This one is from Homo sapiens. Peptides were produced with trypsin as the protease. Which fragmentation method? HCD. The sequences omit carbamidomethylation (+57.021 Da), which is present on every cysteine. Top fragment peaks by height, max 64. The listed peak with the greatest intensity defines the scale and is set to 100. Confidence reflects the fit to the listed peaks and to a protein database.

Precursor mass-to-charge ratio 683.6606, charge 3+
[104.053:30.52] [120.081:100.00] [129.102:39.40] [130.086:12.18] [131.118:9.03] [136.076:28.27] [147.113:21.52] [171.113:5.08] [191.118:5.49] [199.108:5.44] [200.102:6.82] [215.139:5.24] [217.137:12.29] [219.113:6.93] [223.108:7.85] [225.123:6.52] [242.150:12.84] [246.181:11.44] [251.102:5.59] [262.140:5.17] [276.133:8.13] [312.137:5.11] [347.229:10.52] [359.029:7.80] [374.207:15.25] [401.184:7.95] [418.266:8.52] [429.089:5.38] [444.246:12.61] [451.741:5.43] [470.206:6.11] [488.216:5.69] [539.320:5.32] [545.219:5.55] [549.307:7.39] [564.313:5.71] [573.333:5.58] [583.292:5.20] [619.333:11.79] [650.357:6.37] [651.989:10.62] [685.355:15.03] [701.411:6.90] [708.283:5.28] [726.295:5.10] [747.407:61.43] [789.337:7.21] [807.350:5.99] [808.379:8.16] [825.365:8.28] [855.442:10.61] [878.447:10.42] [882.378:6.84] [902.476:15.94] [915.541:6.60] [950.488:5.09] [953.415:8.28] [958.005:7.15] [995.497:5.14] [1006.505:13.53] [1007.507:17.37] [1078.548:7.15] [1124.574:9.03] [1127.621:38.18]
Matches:
1) YSTTSDAVFAGAMPTMASIK [secure, 99%]
Elemental formula: C89H141N21O30S2
Matched intensity: 58%
Bond coverage: 11 of 19
From protein: Probable C-mannosyltransferase DPY19L2 (DPY19L2, Q6NUT2)
Residues: 629-648
Species: Homo sapiens
Residues the ladder does not order: Y1-S2, T3-A7, F9-A10, G11-A12, S18-I19
Annotation:
[104.053:30.52] [imm. M] [120.081:100.00] [imm. F] [129.102:39.40] [y1-18] [130.086:12.18] [y1-17] [131.118:9.03] [n/a] [136.076:28.27] [imm. Y] [147.113:21.52] [y1] [171.113:5.08] [AV internal] [191.118:5.49] [FA-28 internal] [199.108:5.44] [PT internal] [200.102:6.82] [AGA internal] [215.139:5.24] [n/a] [217.137:12.29] [n/a] [219.113:6.93] [FA internal] [223.108:7.85] [a2] [225.123:6.52] [n/a] [242.150:12.84] [n/a] [246.181:11.44] [n/a] [251.102:5.59] [b2] [262.140:5.17] [n/a] [276.133:8.13] [FAG internal] [312.137:5.11] [n/a] [347.229:10.52] [y3] [359.029:7.80] [n/a] [374.207:15.25] [y7(2+)] [401.184:7.95] [AMPT internal] [418.266:8.52] [y4] [429.089:5.38] [n/a] [444.246:12.61] [n/a] [451.741:5.43] [n/a] [470.206:6.11] [n/a] [488.216:5.69] [PTMAS internal] [539.320:5.32] [n/a] [545.219:5.55] [n/a] [549.307:7.39] [y5] [564.313:5.71] [n/a] [573.333:5.58] [n/a] [583.292:5.20] [n/a] [619.333:11.79] [n/a] [650.357:6.37] [y6] [651.989:10.62] [n/a] [685.355:15.03] [n/a] [701.411:6.90] [n/a] [708.283:5.28] [b7-18] [726.295:5.10] [b7] [747.407:61.43] [y7] [789.337:7.21] [n/a] [807.350:5.99] [b8-18] [808.379:8.16] [n/a] [825.365:8.28] [b8] [855.442:10.61] [n/a] [878.447:10.42] [y8] [882.378:6.84] [n/a] [902.476:15.94] [n/a] [915.541:6.60] [n/a] [950.488:5.09] [n/a] [953.415:8.28] [n/a] [958.005:7.15] [n/a] [995.497:5.14] [n/a] [1006.505:13.53] [y10] [1007.507:17.37] [n/a] [1078.548:7.15] [n/a] [1124.574:9.03] [n/a] [1127.621:38.18] [n/a]